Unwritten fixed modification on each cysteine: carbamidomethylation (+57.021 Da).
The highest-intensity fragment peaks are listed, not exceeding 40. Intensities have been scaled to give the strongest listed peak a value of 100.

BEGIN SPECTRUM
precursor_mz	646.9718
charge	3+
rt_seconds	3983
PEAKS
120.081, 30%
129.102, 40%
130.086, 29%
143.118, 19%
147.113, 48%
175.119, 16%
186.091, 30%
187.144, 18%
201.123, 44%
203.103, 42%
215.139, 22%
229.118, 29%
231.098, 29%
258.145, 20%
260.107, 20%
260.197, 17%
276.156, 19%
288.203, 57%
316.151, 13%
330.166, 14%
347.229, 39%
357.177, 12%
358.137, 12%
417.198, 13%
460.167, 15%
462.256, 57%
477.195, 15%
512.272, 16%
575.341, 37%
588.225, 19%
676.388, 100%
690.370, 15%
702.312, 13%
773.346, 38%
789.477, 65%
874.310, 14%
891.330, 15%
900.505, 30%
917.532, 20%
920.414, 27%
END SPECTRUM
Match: TEDNQSSEMQLTIDSLK, confident
PTMs: none; Theoretical neutral mass: 1937.8888 Da; Mass error: +2.5 ppm; Intensity explained: 71%; From protein: Soluble lamin-associated protein of 75 kDa (FAM169A, Q9Y6X4); Species: Homo sapiens; Precursor neutral mass: 1937.894 Da; Order taken from the database: T1-E2, D3-N4, S6-E8
Peak assignments: [(129.10, "y_1-H2O"), (130.09, "y_1-NH3"), (147.11, "y_1"), (187.14, "int(LT-CO)"), (201.12, "int(SL)"), (203.10, "a_2"), (215.14, "int(LT)"), (229.12, "int(ID)"), (231.10, "b_2"), (260.11, "int(MQ)"), (260.20, "y_2"), (316.15, "int(IDS)"), (330.17, "int(TID)"), (347.23, "y_3"), (358.14, "int(DNQ)"), (417.20, "int(TIDS)"), (460.17, "b_4"), (462.26, "y_4"), (575.34, "y_5"), (588.23, "b_5"), (676.39, "y_6"), (789.48, "y_7"), (874.31, "b_8-NH3"), (891.33, "b_8"), (900.51, "y_8-NH3"), (917.53, "y_8")]

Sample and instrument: The sample is from Homo sapiens. Conditions of this sample: clinical group: histologically normal; time: adult; material: testis; extract: basic reversed-phase peptide fractionation; method: basic reversed-phase fractionation, LTQ Orbitrap Elite; fraction: 03. Digestion was done with trypsin. For these spectra the fragmentation method was HCD.